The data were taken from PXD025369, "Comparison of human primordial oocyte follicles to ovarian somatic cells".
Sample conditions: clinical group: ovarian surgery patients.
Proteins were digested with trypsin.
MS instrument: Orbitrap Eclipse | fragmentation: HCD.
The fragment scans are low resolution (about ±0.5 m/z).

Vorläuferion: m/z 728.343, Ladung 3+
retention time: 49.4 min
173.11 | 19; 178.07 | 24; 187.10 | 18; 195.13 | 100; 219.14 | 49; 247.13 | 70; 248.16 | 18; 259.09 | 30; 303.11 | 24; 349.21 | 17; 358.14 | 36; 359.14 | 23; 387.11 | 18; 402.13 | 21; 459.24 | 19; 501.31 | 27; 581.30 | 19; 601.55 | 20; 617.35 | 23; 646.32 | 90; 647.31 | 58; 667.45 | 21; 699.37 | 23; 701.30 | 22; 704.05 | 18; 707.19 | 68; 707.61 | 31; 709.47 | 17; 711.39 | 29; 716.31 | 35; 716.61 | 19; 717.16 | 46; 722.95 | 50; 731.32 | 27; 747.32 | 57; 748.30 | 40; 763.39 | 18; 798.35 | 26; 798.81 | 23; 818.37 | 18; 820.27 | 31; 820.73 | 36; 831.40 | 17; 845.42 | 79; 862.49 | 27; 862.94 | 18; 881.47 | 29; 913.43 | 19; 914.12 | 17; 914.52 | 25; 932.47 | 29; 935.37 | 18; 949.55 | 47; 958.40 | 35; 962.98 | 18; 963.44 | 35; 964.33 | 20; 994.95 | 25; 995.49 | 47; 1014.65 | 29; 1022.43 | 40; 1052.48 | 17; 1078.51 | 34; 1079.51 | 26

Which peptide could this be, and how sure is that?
{"GHYTEGAELM[+15.9949]ESVM[+15.9949]DVVRK": "secure, 99%"}

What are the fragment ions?
  195.13 b2
  303.11 y2
  358.14 b3
  459.24 b4
  501.31 y4
  716.31 b7
  763.39 y6
  798.35 y14++
  845.42 b8
  862.49 y7
  862.94 y15++
  913.43 y16++
  949.55 y8
  958.40 b9
  994.95 y17++
  1078.51 y9
  1079.51 y9 iso1

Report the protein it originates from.
Tubulin beta-8 chain (TUBB8, Q3ZCM7), residues 104 to 122.

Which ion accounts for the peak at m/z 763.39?
Peak at m/z 763.39, assigned y6: the last 6 residues (MDVVRK), charge 1+.

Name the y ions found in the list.
y2, y4, y6, y7, y8, y9, y14, y15, y16 and y17.